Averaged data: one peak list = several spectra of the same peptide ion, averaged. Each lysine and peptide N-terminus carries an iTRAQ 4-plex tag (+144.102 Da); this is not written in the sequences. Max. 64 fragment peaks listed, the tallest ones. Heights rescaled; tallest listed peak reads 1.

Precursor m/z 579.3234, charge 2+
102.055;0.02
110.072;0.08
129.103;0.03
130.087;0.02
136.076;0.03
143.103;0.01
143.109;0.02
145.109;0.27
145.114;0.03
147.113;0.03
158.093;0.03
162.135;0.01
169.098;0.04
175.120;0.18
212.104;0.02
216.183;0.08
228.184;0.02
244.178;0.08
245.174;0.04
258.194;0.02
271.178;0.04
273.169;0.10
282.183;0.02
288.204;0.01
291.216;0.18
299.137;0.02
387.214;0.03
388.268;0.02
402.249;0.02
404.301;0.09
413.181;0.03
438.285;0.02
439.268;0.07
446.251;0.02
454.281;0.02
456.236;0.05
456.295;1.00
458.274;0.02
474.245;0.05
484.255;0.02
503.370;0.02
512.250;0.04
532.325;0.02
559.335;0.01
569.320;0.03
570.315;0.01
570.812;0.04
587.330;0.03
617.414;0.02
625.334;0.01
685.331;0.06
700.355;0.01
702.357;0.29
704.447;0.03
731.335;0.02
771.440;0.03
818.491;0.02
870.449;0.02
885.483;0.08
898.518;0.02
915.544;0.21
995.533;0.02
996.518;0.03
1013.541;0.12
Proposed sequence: QNSIDPALR
Estimated confidence: 0.99
Mods: only the fixed ones
Theoretical neutral mass: 1156.6322 Da
Peak identities:
145.109,cleaved tag
158.093,y1-NH3
169.098,PA internal
175.120,y1
245.174,a1
271.178,y2-NH3
273.169,b1
282.183,PAL internal
288.204,y2
387.214,b2
438.285,y4-H2O
439.268,y4-NH3
446.251,a3
456.236,b3-H2O
456.295,y4
474.245,b3
559.335,a4
569.320,b4-H2O
570.315,b4-H2O isotope
570.812,prec-NH3++
587.330,b4
685.331,b5-NH3
702.357,b5
771.440,y7
870.449,b7
885.483,y8

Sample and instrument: The sample was obtained from Plasmodium falciparum. The fragments were produced by HCD.